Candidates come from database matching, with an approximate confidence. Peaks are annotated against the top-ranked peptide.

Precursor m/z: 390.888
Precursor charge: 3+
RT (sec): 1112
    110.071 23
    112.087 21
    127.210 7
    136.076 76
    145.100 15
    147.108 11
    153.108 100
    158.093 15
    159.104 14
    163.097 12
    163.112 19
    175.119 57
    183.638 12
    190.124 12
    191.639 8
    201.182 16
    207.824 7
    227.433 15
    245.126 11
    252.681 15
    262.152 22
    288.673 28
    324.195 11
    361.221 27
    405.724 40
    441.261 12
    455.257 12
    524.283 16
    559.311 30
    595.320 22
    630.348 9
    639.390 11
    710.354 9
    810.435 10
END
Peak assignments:
- 175.119: y1 +R
- 262.152: y2 +S
- 361.221: y3 +V
- 524.283: y4 +Y
- 595.320: y5 +A
- 710.354: y6 +D
- 288.673: b2^2 +[iTRAQ8plex]-RD
- 324.195: b3^2 +A
- 810.435: b4 +Y
- 405.724: b4^2
- 455.257: b5^2 +V
- 158.093: y1-NH3
- 245.126: y2-NH3
- 559.311: b2-NH3
- 630.348: b3-NH3
- 112.087: Imm-R-NH3
- 136.076: Imm-Y
Call: [iTRAQ8plex]-RDAYVSR
Chance of being right: 99%
Close rivals: none found
Molecular formula: C43[13C]7H83N16[15N]O15; Calculated mass: 1169.6460 Da; Share of listed intensity explained: 57%; Bonds covered: 6 of 6; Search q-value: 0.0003; Protein: Glutathione reductase (GSR, A0A452EXH1); Precursor neutral mass: 1169.642 Da

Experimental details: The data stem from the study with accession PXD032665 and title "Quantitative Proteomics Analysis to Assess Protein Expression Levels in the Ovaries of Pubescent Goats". The origin of the sample is Capra hircus. Experimental condition: strain: Anhui white goat; material: ovary; itraq mix: prepubertal and pubertal ovaries. The protein sample was treated with trypsin for digestion. Instrument of acquisition: Q Exactive HF.